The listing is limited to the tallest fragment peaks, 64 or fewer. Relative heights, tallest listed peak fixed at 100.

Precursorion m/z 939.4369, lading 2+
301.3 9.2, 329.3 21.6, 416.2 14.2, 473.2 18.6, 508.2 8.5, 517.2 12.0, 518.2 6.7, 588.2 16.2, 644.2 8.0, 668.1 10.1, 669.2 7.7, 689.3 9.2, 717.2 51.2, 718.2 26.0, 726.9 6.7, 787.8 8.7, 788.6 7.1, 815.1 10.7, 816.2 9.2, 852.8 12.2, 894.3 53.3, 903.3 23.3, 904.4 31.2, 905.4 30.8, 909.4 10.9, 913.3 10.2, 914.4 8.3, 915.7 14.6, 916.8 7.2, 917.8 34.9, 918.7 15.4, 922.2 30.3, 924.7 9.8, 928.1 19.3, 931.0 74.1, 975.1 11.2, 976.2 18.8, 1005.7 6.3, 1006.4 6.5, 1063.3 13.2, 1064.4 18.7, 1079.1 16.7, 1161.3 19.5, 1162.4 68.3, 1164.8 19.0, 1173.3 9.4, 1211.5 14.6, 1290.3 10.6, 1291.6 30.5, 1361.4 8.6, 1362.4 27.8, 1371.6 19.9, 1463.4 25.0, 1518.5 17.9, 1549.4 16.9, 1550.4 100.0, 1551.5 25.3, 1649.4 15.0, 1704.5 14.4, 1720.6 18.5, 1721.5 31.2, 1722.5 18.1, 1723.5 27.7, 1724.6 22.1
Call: [TMT6plex]-VSTAEWC[Carbamidomethyl]FC[Carbamidomethyl]FWR [very strong, 99%]
Mods: a TMT 6/10/11-plex tag on the N-terminus, carbamidomethylation on C7 and carbamidomethylation on C9; Chemical formula: C84[13C]4H121N20[15N]O21S2; Precursor error: +0.0 ppm; Share of listed intensity explained: 22%; Bond coverage: 9 of 11; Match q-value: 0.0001; Measured neutral mass: 1876.859 Da; Order not shown by the fragments: F10-R12
Peak identities: a1+ at 301.3; b1+ at 329.3; b2+ at 416.2; y3+ at 508.2; b3+ at 517.2; b4+ at 588.2; y4+ at 668.1; a5+ at 689.3; b5+ at 717.2; b5+ 13C at 718.2; y5+ at 815.1; b6+ at 903.3; y6+ at 975.1; b7+ at 1063.3; y7+ at 1161.3; y8+ at 1290.3; y9+ at 1361.4; y11+ at 1549.4

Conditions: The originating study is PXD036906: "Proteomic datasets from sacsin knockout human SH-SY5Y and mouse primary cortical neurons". The origin of the sample is Mus musculus. The digestion used trypsin. Fragmentation technique: CID. Low-resolution MS/MS; allow 0.5 m/z on fragment masses.